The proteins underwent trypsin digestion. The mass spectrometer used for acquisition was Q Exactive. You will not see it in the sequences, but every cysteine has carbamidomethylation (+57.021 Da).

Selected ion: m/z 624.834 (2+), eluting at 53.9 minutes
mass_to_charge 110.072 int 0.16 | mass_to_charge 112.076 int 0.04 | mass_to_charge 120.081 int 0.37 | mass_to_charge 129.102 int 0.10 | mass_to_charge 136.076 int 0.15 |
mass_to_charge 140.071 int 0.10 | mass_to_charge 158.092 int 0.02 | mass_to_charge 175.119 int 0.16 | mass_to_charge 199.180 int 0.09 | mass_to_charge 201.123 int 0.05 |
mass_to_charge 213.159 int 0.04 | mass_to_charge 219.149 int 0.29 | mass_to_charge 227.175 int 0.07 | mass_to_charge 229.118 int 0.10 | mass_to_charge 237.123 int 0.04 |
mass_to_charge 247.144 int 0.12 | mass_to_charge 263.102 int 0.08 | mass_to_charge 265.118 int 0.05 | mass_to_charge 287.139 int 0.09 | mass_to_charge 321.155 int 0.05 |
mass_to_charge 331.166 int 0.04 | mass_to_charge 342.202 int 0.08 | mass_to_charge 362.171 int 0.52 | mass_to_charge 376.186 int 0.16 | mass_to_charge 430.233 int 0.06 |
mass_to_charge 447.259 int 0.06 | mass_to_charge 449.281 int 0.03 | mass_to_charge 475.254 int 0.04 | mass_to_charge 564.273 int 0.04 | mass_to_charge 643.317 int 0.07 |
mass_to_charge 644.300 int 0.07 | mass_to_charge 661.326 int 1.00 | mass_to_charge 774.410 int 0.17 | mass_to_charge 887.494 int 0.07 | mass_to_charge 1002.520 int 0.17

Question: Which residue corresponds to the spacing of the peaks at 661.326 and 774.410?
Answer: Difference 113.084, in line with leucine or isoleucine (L/I) (residue mass 113.084).

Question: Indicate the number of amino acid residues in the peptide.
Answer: 11 residues long.

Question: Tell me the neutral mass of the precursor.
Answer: Applying (m/z − 1.00728) × 2 yields 1247.653 Da.

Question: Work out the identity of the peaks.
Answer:
120.081	imm. F
158.092	y1-NH3
175.119	y1
199.180	internal-LL-CO
201.123	internal-DL-CO
219.149	a2
227.175	internal-LL
229.118	internal-DL
247.144	b2
263.102	internal-FD
331.166	y6(2+)
342.202	internal-DLL
362.171	b3
376.186	internal-FDL
447.259	a4
475.254	b4
564.273	y5
643.317	y6-H2O
644.300	y6-NH3
661.326	y6
774.410	y7
887.494	y8
1002.520	y9

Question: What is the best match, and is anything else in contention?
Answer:
1) VFDLLPSSSQR | secure